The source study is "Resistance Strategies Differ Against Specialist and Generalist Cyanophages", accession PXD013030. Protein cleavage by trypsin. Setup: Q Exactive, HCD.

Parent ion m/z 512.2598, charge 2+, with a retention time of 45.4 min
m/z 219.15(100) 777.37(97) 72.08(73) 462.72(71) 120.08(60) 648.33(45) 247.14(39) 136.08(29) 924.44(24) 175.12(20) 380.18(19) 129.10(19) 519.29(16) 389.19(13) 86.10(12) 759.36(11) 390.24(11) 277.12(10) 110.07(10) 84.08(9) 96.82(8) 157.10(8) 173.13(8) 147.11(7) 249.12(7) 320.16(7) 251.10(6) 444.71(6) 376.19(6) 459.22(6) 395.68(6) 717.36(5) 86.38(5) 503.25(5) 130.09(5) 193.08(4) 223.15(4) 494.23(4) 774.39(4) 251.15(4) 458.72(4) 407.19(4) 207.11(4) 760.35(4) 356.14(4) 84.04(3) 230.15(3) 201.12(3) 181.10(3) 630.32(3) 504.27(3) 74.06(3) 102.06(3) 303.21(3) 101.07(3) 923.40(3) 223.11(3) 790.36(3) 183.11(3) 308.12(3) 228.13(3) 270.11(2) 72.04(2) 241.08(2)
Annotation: 175.12: y1, 303.21: y2, 390.24: y3, 519.29: y4, 648.33: y5, 777.37: y6, 389.19: y6(2+), 924.44: y7, 462.72: y7(2+), 247.14: b2, 376.19: b3, 630.32: y5-18, 759.36: y6-18, 380.18: y6-18(2+), 219.15: a2, 249.12: int(FE-28), 277.12: int(FE), 72.08: imm. V, 84.04: imm. E-18, 84.08: imm. K-17, 102.06: imm. E, 120.08: imm. F
Top candidate: VFEEESKR (confident, 99%)
PTMs: none
Calculated mass: 1022.5033 Da
Matched intensity: 73%
Bonds covered: 7 of 7
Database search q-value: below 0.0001
Neutral mass: 1022.505 Da